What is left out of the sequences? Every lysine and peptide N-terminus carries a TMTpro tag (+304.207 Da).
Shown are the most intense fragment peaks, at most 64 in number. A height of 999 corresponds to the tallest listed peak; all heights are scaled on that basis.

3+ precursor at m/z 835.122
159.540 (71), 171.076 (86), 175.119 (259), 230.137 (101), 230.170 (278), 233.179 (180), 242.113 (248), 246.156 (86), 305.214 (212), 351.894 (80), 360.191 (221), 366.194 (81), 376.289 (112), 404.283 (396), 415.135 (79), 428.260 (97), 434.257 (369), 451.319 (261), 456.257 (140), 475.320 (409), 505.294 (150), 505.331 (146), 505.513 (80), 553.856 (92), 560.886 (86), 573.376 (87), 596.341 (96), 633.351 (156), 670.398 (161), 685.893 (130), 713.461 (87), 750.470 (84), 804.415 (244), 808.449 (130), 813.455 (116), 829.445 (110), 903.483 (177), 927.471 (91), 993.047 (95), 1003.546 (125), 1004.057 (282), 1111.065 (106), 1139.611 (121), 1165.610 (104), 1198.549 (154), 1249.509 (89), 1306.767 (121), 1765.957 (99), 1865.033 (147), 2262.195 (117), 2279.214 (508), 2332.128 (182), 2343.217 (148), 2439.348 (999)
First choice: EAQGNVTEAEKVFM[+15.9949]VAR - 99%
Explained intensity: 24%
Bond coverage: 10 of 16
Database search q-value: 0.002
Source protein: Mitochondrial potassium channel (Ccdc51, Q3URS9)
Protein positions: 94-110
Identified fragments:
434.257 b1
175.119 y1
804.415 b5
305.214 cleaved tag
903.483 b6
633.351 b3
505.294 b2
1865.033 b12
685.893 y9++
829.445 parent-NH3+++
1765.957 b11
428.260 y4-CH4SO
246.156 y2

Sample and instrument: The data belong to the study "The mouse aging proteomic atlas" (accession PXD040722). The biological material was derived from Mus musculus. The sample: strain: C57BL/6J; genotype: wild type; mixed in run: ages 6, 15, 24 and 30 months. Proteolysis was carried out with trypsin. Spectrometer: Orbitrap Fusion Lumos.